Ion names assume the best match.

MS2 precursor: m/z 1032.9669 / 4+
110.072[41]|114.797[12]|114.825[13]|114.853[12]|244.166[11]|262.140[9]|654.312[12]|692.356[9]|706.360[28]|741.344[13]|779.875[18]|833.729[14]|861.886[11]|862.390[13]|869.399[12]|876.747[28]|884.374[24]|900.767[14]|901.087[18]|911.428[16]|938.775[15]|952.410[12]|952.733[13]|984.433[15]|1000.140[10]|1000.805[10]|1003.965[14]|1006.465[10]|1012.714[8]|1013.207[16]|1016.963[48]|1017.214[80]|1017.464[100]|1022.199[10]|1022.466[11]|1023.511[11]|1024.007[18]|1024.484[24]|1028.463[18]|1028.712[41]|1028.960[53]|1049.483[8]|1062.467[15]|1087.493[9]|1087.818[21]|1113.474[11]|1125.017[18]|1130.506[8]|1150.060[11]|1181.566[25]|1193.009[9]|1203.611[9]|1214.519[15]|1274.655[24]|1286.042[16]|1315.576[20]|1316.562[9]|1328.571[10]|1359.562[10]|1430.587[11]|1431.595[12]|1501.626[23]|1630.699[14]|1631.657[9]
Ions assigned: 262.140: y2; 654.312: y6; 741.344: y7; 869.399: y8; 984.433: y9; 1113.474: y10; 1214.519: y11; 1315.576: y12; 1430.587: y13; 1501.626: y14; 1630.699: y15; 884.374: y16^2+; 1193.009: y21^2+; 1286.042: y22^2+; 1359.562: y23^2+; 952.410: y24^3+; 1203.611: b11; 1274.655: b12; 706.360: b13^2+; 779.875: b14^2+; 1003.965: b17^2+; 1125.017: b19^2+; 1181.566: b20^2+; 833.729: b21^3+; 876.747: b22^3+; 938.775: b24^3+; 1087.493: b28^3+; 1016.963: precursor-CH4SO^4+; 1028.463: precursor-H2O^4+; 1028.712: precursor-NH3^4+; 110.072: immonium H; 1017.214: precursor-CH4SO^4+ 13C; 1017.464: precursor-CH4SO^4+ 13C2; 1028.960: precursor-NH3^4+ 13C; 1087.818: b28^3+ 13C; 1431.595: y13 13C
Top candidate: TGTLTQNRMTVAHM(+15.99)WFDNQIHEADTTEDQSGTSFDK
Estimated confidence: secure
Modified residues: oxidation on M14; Monoisotopic mass: 4127.8225 Da; Organism: Mus musculus; Measured neutral mass: 4127.838 Da; Order not fixed by the main ion series: T1-V11, F16-D17, N18-Q19, G31-F34, D35-K36

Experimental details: In terms of species, the sample is from Mus musculus. Sample details: strain: C57BL/10J; extract: SDS lysate, MED FASP LysC and trypsin digest. Proteins were subjected to digestion with trypsin. MS instrument: Q Exactive HF | fragmentation: HCD.